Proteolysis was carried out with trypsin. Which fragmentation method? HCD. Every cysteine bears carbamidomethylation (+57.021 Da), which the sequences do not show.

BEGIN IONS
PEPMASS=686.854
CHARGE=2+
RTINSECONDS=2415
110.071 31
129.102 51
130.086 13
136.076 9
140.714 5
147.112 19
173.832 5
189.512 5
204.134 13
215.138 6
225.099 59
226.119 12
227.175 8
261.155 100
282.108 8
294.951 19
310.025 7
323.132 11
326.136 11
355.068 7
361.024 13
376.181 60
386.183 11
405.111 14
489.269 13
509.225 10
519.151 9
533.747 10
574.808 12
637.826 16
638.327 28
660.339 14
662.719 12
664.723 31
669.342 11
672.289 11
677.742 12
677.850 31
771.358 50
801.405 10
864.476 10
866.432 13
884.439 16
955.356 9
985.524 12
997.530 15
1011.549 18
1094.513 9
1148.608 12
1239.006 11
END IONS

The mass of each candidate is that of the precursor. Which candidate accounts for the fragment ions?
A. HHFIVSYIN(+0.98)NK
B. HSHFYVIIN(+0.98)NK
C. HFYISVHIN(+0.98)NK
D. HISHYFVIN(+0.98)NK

The answer is B, HSHFYVIIN(+0.98)NK. Matches (b and y ions) = 6 for A, 15 for B, 6 for C and 6 for D.

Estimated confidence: 85%
Other candidates: HSHFYVIINN(+0.98)K, 15%
Marked peaks for the first candidate:
- 110.071: H immonium
- 129.102: y1-H2O+
- 130.086: y1-NH3+
- 136.076: Y immonium
- 147.112: y1+
- 225.099: b2+
- 227.175: internal-II
- 261.155: y2+
- 376.181: y3+
- 386.183: b6++
- 489.269: y4+
- 509.225: b4+
- 574.808: y9++
- 672.289: b5+
- 677.850: precursor-H2O++
- 771.358: b6+
- 864.476: y7+
- 866.432: b7-H2O+
- 884.439: b7+
- 997.530: b8+
- 1011.549: y8+
- 1148.608: y9+